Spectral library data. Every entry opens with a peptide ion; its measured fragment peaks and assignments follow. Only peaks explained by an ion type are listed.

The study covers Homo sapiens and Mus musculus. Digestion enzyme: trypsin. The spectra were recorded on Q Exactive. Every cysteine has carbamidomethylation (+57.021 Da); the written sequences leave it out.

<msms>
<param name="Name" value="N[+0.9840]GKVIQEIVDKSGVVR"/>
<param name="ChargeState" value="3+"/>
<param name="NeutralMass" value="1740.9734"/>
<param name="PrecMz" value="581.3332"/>
<mz_values>517.307 760.428 671.886 859.495 721.419 770.401 645.401 175.118 543.323 283.139 400.217 604.330 615.342 542.987 606.833 430.271 323.204 513.302 883.486 301.149 486.794 380.717 244.129 606.339 523.976 186.123 972.588 1101.621 385.704 382.208 641.358 470.258 551.316</mz_values>
<intensity_values>100 84 78 69 64 47 47 43 39 37 36 33 31 31 30 27 26 24 22 22 21 20 20 18 17 16 16 15 13 13 12 11 11</intensity_values>
<ann>"y5" "y7" "y12 2+" "y8" "y13 2+" "b7" "y6" "y1" "y15 3+ M+1" "b3-H2O" "b4" "b11-H2O 2+" "y11 2+" "y15 3+" "y11-NH3 2+" "y4" "y6 2+" "b5" "b8" "b3" "y9 2+" "y7 2+" "int. DK" "y11-H2O 2+" "y14 3+" "int. GK" "y9" "y10" "b7 2+" "b4-H2O" "b6" "int. VIQE" "y10 2+"</ann>
</msms>
Confidence in the match: 98%

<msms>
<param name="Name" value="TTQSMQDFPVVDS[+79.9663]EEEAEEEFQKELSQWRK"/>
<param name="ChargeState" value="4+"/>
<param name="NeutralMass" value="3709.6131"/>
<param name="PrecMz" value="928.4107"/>
<mz_values>1190.040 1239.569 1337.637 924.751 968.970 1033.493 1289.078 904.461 939.383 1181.522 1386.621 1132.527 792.313 921.373 1288.570 804.412 868.933 1135.502 1239.037 946.509 411.223 313.150 418.193 704.386 1098.017 973.771 959.963 1329.112 817.472 400.180 549.233 1024.494 531.225 1117.508 375.133</mz_values>
<intensity_values>100 85 57 49 44 42 39 36 36 29 28 28 26 23 22 20 18 18 16 16 15 14 13 12 12 12 12 11 11 11 11 10 10 10 10</intensity_values>
<ann>"y19-H3PO4 2+" "y20-H3PO4 2+" "y22-H3PO4 2+" "y22 3+" "y15 2+" "y16 2+" "y20 2+ M+1" "y14 2+" "b8" "y18 2+" "y22 2+" "y18-H3PO4 2+" "b7" "b8-H2O" "y20 2+" "y12 2+" "y13 2+" "b10" "y19 2+" "y7" "int. PVVD" "b3-H2O" "b4" "y5" "y17 2+" "y23 3+" "y15-H2O 2+" "y21-H2O 2+" "y6" "b4-H2O" "b5" "y16-H2O 2+" "b5-H2O" "b10-H2O" "int. MQD"</ann>
</msms>
Confidence in the match: 98%

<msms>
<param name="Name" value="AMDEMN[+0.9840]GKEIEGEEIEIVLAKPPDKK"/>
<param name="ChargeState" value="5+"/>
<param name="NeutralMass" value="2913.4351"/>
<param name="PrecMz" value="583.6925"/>
<mz_values>619.379 498.315 275.206 448.781 554.859 896.560 675.921 783.468 610.371 995.622 203.084 447.153 712.431 740.438 566.319 318.110 438.233 718.291 779.761 376.116</mz_values>
<intensity_values>100 77 64 60 57 50 49 49 40 40 38 37 34 30 27 26 24 23 18 18</intensity_values>
<ann>"y11 2+" "y9 2+" "y2" "y8 2+" "y10 2+" "y8" "y12 2+" "y7" "y11-H2O 2+" "y9" "b2" "b4" "y6" "y13 2+" "y5-H2O" "b3" "int. KPPD" "b13 2+" "y21 3+" "int. MDE"</ann>
</msms>
Confidence in the match: 85%

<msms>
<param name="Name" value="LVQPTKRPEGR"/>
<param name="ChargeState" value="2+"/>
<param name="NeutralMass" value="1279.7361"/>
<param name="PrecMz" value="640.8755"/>
<mz_values>632.364 232.140 1049.605 101.071 470.770 185.164 534.798 923.504 940.524 631.868 175.118 458.234 341.218 213.159 526.287 112.087 462.255 584.834 157.108 1106.625 584.335 525.790 823.514 1051.561 1021.608 742.431 922.519</mz_values>
<intensity_values>100 77 54 39 39 37 34 34 29 28 27 24 19 17 17 13 11 10 10 10 9 7 7 6 6 5 4</intensity_values>
<ann>"parent-NH3 2+" "y2" "b9" "immonium Q" "y8 2+" "a2" "y9 2+" "y8-NH3" "y8" "parent-H2O 2+" "y1" "y4" "b3" "b2" "y9-NH3 2+" "immonium R-NH3" "y8-NH3 2+" "y10 2+ M+1" "y1-H2O" "b10" "y10 2+" "y9-H2O 2+" "b7" "y9-NH3" "a9" "y6" "y8-H2O"</ann>
</msms>
Confidence in the match: 99%